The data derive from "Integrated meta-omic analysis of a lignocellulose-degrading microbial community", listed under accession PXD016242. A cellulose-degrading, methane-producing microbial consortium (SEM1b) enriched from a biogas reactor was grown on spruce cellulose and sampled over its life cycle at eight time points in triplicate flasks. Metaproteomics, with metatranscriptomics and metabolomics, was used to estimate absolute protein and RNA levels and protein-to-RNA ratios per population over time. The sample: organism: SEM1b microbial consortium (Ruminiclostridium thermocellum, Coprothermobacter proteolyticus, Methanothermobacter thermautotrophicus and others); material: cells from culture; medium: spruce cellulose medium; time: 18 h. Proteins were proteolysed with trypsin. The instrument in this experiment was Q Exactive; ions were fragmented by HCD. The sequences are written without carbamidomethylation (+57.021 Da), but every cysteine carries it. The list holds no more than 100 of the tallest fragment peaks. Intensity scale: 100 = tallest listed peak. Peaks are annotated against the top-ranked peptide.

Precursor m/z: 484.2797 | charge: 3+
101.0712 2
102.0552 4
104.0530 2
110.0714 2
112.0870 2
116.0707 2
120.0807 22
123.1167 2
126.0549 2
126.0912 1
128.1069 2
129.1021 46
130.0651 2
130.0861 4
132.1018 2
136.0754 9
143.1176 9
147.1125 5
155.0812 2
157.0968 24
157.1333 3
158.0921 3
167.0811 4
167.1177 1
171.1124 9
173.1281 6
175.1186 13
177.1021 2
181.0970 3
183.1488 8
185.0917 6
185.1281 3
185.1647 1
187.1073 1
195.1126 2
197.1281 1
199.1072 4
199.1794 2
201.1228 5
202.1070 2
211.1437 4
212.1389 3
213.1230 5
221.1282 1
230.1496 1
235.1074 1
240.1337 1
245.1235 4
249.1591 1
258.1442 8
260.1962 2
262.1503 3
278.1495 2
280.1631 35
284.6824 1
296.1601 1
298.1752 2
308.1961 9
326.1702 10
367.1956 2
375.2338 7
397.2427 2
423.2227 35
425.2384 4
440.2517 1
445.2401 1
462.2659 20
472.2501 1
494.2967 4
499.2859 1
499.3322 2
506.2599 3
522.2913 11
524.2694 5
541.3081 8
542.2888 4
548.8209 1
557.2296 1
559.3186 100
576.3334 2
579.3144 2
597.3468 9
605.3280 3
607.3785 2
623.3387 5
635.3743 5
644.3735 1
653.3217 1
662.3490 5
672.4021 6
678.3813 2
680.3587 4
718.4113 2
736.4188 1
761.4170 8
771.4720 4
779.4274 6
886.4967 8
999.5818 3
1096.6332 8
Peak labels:
mz,ion
559.3186,y5
129.1021,a2
280.1631,y5^2
423.2227,internal PPID
157.0968,b2
462.2659,y4
175.1186,y1
522.2913,internal PPIDV
326.1702,internal PID
597.3468,y11^2
171.1124,internal TP-28
308.1961,internal PPI
541.3081,y5-18
761.4170,b8-18
258.1442,b3
183.1488,internal PI-28
886.4967,y8
1096.6332,y10
375.2338,y3
779.4274,b8
672.4021,y6
185.0917,internal PS
173.1281,internal VT-28
201.1228,internal VT
635.3743,internal PPIDVL
662.3490,b7-18
542.2888,y5-17
771.4720,y7
425.2384,internal PIDV
199.1072,internal TP
211.1437,internal PI
245.1235,y2-17
680.3587,b7
167.0811,internal PS-18
158.0921,y1-17
181.0970,internal TP-18
262.1503,y2
999.5818,y9
298.1752,internal VTP
112.0870,imm. R-17
195.1126,internal PP
397.2427,internal VLPS
278.1495,internal TPP-18
548.8209,y10^2
445.2401,y4-17
296.1601,internal TPP
167.1177,internal PP-28
230.1496,a3
240.1337,b3-18
Candidates:
- GVTPPIDVLPSLSR	99%
Elemental formula: C65H111N17O20
Error: -1.3 ppm
Share of listed intensity explained: 77%
Bond coverage: 12 of 13
Protein: V-type ATP synthase beta chain (atpB, A3DHP1)
Location: 337-350
Protein's organism: Acetivibrio thermocellus
Precursor neutral mass: 1449.817 Da
Residues the ladder does not order: G1-V2